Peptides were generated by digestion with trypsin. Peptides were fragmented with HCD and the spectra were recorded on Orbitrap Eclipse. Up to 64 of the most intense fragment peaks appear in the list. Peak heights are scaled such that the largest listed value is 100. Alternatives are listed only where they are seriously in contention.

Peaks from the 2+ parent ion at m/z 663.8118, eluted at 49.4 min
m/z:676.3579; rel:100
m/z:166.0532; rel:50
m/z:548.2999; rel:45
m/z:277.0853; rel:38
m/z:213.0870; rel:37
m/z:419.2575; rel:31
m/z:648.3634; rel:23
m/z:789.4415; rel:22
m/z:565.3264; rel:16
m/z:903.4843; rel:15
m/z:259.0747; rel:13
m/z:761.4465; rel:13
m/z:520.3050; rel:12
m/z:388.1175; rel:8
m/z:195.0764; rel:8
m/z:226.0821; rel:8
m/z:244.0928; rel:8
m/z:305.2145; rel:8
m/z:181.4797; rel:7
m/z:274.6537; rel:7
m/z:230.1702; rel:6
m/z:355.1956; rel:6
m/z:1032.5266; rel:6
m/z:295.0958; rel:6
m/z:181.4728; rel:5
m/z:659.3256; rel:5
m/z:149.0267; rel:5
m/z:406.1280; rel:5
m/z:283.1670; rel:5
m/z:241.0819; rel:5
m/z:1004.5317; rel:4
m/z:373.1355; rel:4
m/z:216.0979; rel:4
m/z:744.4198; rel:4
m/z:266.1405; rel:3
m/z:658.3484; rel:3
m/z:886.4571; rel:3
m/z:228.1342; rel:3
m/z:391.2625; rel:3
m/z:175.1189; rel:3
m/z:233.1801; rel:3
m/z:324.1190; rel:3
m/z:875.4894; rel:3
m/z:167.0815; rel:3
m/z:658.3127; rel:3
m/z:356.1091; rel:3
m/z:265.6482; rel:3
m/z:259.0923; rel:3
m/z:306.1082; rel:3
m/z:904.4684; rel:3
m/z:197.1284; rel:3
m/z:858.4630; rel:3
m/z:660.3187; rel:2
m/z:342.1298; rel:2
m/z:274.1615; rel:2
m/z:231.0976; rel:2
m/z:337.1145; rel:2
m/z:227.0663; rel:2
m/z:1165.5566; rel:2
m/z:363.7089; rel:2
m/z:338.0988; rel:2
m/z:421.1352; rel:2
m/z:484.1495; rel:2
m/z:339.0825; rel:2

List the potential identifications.
[TMTpro]-NEQINEEM[Oxidation] 0.99

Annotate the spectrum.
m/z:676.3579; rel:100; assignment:b(3)
m/z:166.0532; rel:50; assignment:y(1)
m/z:548.2999; rel:45; assignment:b(2)
m/z:277.0853; rel:38; assignment:y(2)-H2O
m/z:213.0870; rel:37; assignment:?
m/z:419.2575; rel:31; assignment:b(1)
m/z:648.3634; rel:23; assignment:a(3)
m/z:789.4415; rel:22; assignment:b(4)
m/z:565.3264; rel:16; assignment:?
m/z:903.4843; rel:15; assignment:b(5)
m/z:259.0747; rel:13; assignment:?
m/z:761.4465; rel:13; assignment:a(4)
m/z:520.3050; rel:12; assignment:a(2)
m/z:388.1175; rel:8; assignment:?
m/z:195.0764; rel:8; assignment:?
m/z:226.0821; rel:8; assignment:int. NE-H2O
m/z:244.0928; rel:8; assignment:int. NE
m/z:305.2145; rel:8; assignment:whole tag
m/z:181.4797; rel:7; assignment:?
m/z:274.6537; rel:7; assignment:?
m/z:230.1702; rel:6; assignment:?
m/z:355.1956; rel:6; assignment:?
m/z:1032.5266; rel:6; assignment:b(6)
m/z:295.0958; rel:6; assignment:y(2)
m/z:181.4728; rel:5; assignment:?
m/z:659.3256; rel:5; assignment:b(3)-NH3
m/z:149.0267; rel:5; assignment:?
m/z:406.1280; rel:5; assignment:y(3)-H2O
m/z:283.1670; rel:5; assignment:?
m/z:241.0819; rel:5; assignment:int. EE-H2O
m/z:1004.5317; rel:4; assignment:a(6)
m/z:373.1355; rel:4; assignment:int. NEE
m/z:216.0979; rel:4; assignment:int. NE-CO
m/z:744.4198; rel:4; assignment:?
m/z:266.1405; rel:3; assignment:?
m/z:658.3484; rel:3; assignment:b(3)-H2O
m/z:886.4571; rel:3; assignment:b(5)-NH3
m/z:228.1342; rel:3; assignment:int. IN
m/z:391.2625; rel:3; assignment:a(1)
m/z:175.1189; rel:3; assignment:?
m/z:233.1801; rel:3; assignment:?
m/z:324.1190; rel:3; assignment:?
m/z:875.4894; rel:3; assignment:a(5)
m/z:167.0815; rel:3; assignment:?
m/z:658.3127; rel:3; assignment:?
m/z:356.1091; rel:3; assignment:?
m/z:265.6482; rel:3; assignment:?
m/z:259.0923; rel:3; assignment:int. EE
m/z:306.1082; rel:3; assignment:?
m/z:904.4684; rel:3; assignment:?
m/z:197.1284; rel:3; assignment:?
m/z:858.4630; rel:3; assignment:?
m/z:660.3187; rel:2; assignment:?
m/z:342.1298; rel:2; assignment:?
m/z:274.1615; rel:2; assignment:?
m/z:231.0976; rel:2; assignment:y(2)-CH4SO
m/z:337.1145; rel:2; assignment:?
m/z:227.0663; rel:2; assignment:?
m/z:1165.5566; rel:2; assignment:?
m/z:363.7089; rel:2; assignment:?
m/z:338.0988; rel:2; assignment:?
m/z:421.1352; rel:2; assignment:?
m/z:484.1495; rel:2; assignment:?
m/z:339.0825; rel:2; assignment:?